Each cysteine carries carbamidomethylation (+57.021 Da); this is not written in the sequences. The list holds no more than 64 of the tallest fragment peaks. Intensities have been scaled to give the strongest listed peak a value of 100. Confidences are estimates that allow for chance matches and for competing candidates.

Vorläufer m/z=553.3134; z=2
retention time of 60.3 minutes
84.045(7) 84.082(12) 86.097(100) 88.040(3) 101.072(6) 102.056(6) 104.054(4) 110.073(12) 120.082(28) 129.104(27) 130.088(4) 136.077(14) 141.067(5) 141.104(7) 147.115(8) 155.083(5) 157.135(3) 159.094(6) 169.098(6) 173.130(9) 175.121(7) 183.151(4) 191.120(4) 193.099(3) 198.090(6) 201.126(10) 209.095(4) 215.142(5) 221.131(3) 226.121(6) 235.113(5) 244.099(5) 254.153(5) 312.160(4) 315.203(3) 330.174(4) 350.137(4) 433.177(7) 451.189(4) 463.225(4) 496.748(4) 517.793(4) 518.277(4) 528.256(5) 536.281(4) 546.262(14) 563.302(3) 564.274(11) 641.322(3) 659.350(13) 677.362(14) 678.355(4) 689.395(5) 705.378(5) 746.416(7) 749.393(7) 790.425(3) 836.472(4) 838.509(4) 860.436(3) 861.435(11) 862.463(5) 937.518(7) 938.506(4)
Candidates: {"APTFINFPAK": "probable, 85%", "something unlisted": "outside chance, 15%"}
Elemental formula: C54H80N12O13; Calculated mass: 1104.5968 Da; Backbone bonds with an ion: 6 of 9; Source protein: Dolichyl-diphosphooligosaccharide--protein glycosyltransferase subunit MAGT1 (MAGT1, Q9H0U3); Position in protein: 136-145; Precursor neutral mass: 1104.612 Da; Stretches of unproven order: I5-F7, P8-A9
Ion assignments:
  86.097 immonium L/I
  120.082 immonium F
  129.104 y1-H2O
  84.082 immonium K-NH3
  201.126 y2-NH3
  147.115 y1
  937.518 y8
  141.104 a2
  169.098 b2
  689.395 y6
  130.088 y1-NH3
  836.472 y7
  517.793 y9++
  315.203 y3

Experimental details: Sample species: Homo sapiens. Sample details: strain: HK-2; material: cells. Digestion: trypsin. How were the spectra acquired? On Q Exactive, using HCD.